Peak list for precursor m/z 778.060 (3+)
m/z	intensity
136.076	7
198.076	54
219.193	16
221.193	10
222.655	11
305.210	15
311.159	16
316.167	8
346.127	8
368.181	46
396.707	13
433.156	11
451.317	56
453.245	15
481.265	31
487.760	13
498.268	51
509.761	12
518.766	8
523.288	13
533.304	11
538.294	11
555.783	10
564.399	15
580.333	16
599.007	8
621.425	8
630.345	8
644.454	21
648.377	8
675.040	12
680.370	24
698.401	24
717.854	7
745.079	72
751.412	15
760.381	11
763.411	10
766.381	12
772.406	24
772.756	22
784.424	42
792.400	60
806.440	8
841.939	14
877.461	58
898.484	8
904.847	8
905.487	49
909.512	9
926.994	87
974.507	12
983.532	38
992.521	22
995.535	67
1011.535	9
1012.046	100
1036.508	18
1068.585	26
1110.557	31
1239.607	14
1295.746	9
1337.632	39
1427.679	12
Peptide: [iTRAQ8plex]-SVDADISTEDPFAFSLASR, 0.99
Modified residues: an iTRAQ 8-plex tag on the N-terminus
Theoretical neutral mass: 2331.1537 Da
Matched intensity: 31%
Cleavages seen: 10 of 18
From protein: TOG domain-containing protein (PHATRDRAFT_47936, B7G5E9)
Location: 2164-2182
Species: Phaeodactylum tricornutum
Precursor neutral mass: 2331.158 Da
Order not shown by the fragments: S1-D5, S15-R19
Peak assignments: 533.304 y5, 680.370 y6 +F, 751.412 y7 +A, 898.484 y8 +F, 995.535 y9 +P, 498.268 y9^2, 1110.557 y10 +D, 555.783 y10^2, 1239.607 y11 +E, 1427.679 y13 +ST, 792.400 b5, 905.487 b6 +I, 992.521 b7 +S, 1337.632 b10 +TED, 316.167 y3-NH3, 974.507 b7-H2O, 346.127 int TED, 433.156 int STED, 305.210 tag ion

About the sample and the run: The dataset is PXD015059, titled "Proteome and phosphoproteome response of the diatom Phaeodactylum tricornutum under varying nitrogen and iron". Sampled organism(s): Phaeodactylum tricornutum. Sample conditions: material: cells. The protease here was trypsin. Spectrometer: LTQ Orbitrap Velos.